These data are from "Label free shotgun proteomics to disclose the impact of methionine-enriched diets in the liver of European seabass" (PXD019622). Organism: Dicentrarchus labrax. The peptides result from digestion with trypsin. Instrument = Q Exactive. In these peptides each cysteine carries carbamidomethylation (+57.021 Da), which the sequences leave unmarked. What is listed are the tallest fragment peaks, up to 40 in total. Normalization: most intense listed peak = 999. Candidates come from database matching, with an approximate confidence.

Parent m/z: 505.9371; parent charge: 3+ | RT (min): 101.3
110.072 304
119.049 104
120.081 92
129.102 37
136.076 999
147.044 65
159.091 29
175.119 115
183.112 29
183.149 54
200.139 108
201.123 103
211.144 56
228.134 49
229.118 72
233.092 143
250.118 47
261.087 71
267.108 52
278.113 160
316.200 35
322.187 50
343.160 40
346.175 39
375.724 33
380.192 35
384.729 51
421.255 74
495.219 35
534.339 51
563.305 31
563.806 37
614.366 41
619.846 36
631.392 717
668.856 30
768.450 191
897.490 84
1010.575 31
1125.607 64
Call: YNIDLEHPLVFR, almost certain
Modifications: none
Chemical formula: C71H106N18O19
Calculated monoisotopic mass: 1514.7882 Da
Share of listed intensity explained: 88%
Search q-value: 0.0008
Source protein: Integrin, alpha 9 (itga9, A0A8C4EHS4)
Measured neutral mass: 1514.789 Da
Specificity: one end was not made by the enzyme
Residues the ladder does not order: Y1-N2
Peak assignments: 175.119 is y1 +R | 322.187 is y2 +F | 421.255 is y3 +V | 534.339 is y4 +L | 631.392 is y5 +P | 316.200 is y5^2 | 768.450 is y6 +H | 384.729 is y6^2 | 897.490 is y7 +E | 1010.575 is y8 +L | 1125.607 is y9 +D | 563.305 is y9^2 | 619.846 is y10^2 +I | 278.113 is b2 +YN | 614.366 is y5-NH3 | 261.087 is b2-NH3 | 250.118 is a2 | 183.149 is internal PL-CO | 200.139 is internal NI-CO | 201.123 is internal ID-CO | 211.144 is internal PL | 228.134 is internal NI | 229.118 is internal ID | 267.108 is internal EH | 343.160 is internal NID | 380.192 is internal LEH | 495.219 is internal DLEH | 110.072 is Imm-H | 120.081 is Imm-F | 136.076 is Imm-Y | 563.806 is y9^2 isotope